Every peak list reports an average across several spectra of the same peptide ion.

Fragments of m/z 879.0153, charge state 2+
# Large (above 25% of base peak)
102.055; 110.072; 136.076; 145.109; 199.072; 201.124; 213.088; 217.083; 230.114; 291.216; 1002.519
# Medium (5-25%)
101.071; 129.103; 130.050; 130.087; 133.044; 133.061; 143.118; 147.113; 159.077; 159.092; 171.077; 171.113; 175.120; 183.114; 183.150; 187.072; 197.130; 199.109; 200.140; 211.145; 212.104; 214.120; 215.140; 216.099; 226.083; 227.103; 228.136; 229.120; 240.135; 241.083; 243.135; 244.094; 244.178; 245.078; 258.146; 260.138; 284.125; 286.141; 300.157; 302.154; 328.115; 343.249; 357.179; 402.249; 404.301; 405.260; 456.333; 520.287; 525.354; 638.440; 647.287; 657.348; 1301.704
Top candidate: [+144.1021]-VVLSLVTMLHDNK[+144.1021], high, 99%
Mods: an iTRAQ 4-plex tag on the N-terminus and an iTRAQ 4-plex tag on K13; Molecular formula: C73[13C]6H137N19[15N]2O21S; Calculated monoisotopic mass: 1756.0161 Da; Intensity explained: 24%; Bond coverage: 8 of 12; Source protein: Leucine aminopeptidase (LAP, Q8IL11); Taxon: Plasmodium falciparum
Matched peaks: 110.072 imm. H; 145.109 whole tag; 244.178 b1; 291.216 y1; 343.249 b2; 405.260 y2; 456.333 b3; 520.287 y3; 525.354 b4-H2O; 638.440 b5-H2O; 657.348 y4; 1002.519 y7; 1301.704 y10

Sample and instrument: The material is from Plasmodium falciparum. Fragmentation by HCD.